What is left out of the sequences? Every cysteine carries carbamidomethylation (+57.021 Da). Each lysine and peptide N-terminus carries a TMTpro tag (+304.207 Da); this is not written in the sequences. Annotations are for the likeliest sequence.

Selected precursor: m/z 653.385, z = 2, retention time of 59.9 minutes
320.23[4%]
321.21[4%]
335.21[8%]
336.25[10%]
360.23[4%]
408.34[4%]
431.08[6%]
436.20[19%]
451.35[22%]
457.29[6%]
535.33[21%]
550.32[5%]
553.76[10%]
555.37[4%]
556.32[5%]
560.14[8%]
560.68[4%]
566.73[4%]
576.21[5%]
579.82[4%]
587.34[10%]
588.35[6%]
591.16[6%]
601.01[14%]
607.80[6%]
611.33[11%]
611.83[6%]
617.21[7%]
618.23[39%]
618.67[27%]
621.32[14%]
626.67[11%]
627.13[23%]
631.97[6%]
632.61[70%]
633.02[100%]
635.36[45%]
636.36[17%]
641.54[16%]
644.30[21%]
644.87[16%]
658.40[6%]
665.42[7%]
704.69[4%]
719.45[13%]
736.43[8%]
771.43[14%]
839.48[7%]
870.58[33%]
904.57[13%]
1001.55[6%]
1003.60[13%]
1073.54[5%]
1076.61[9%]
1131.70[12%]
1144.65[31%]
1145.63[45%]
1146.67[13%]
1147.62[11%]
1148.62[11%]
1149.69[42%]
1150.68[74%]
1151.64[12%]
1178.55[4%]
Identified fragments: 408.34 = a1; 436.20 = b1; 535.33 = b2; 587.34 = y5; 644.30 = precursor-H2O²⁺; 658.40 = y6; 719.45 = b4; 771.43 = y7; 870.58 = y8; 904.57 = b6; 1003.60 = b7; 1131.70 = b8
Best hit: MVLAGQVQR
ID confidence: 99%
Competing matches: none found
Monoisotopic mass: 1304.7559 Da | Intensity explained: 18% | Cleavages seen: 7 of 8 | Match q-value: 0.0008 | From protein: Acetylglutamate kinase (argB, A0A291Q448) | Protein's organism: Streptomyces formicae | Measured neutral mass: 1304.755 Da

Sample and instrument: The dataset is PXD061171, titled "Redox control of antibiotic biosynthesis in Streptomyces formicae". Organism: Streptomyces formicae. The sample: material: whole-cell biomass; medium: SFM agar; time: 5 days growth. Proteins were proteolysed with trypsin. Instrument used: Orbitrap Eclipse. Fragmentation used: CID. Expect fragment mass errors of up to 0.5 m/z.